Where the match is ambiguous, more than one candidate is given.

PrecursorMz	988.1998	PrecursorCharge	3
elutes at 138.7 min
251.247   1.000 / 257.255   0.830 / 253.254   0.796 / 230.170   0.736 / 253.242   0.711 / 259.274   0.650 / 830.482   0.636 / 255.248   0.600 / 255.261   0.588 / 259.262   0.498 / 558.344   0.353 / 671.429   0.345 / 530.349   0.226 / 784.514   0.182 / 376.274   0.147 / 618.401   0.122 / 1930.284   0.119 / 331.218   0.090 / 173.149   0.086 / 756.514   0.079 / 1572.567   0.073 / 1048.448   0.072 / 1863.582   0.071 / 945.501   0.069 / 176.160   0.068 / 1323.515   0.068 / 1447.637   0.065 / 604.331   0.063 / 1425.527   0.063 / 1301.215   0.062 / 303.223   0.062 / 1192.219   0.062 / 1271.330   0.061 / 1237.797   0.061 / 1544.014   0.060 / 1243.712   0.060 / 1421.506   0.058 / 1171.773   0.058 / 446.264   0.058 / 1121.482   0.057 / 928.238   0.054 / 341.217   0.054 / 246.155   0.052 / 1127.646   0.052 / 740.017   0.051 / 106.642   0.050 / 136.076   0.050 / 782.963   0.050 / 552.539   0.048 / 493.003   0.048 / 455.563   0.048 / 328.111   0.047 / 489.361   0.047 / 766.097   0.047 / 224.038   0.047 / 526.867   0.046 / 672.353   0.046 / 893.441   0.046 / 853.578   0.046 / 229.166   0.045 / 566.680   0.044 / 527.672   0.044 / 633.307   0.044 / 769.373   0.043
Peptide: (+229.16)-TNIIIVEDGTEDK(+229.16)MDPDELK(+229.16)
Certainty: confident, 99%
Modifications: a TMT 6/10/11-plex tag on the N-terminus, a TMT 6/10/11-plex tag on K13 and a TMT 6/10/11-plex tag on K20; Formula: C120[13C]12H219N26[15N]3O44S; Theoretical neutral mass: 2961.5825 Da; Precursor error: -1.7 ppm; Order taken from the database: N2-I3, V6-D8, G9-M14, P16-D17
Marked peaks:
whole tag	230.170
a1	303.223
int(DPD)	328.111
b1	331.218
int(NII)	341.217
y1	376.274
y2	489.361
a3	530.349
b3	558.344
int(DK(+229.16)M)	604.331
y3	618.401
b4	671.429
a5	756.514
b5	784.514
y5	830.482
y6	945.501
b8	1127.646

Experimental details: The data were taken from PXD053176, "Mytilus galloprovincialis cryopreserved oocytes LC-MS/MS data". Sample origin: Mytilus galloprovincialis. Cleaved with trypsin. The mass spectrometer was LTQ Orbitrap Elite.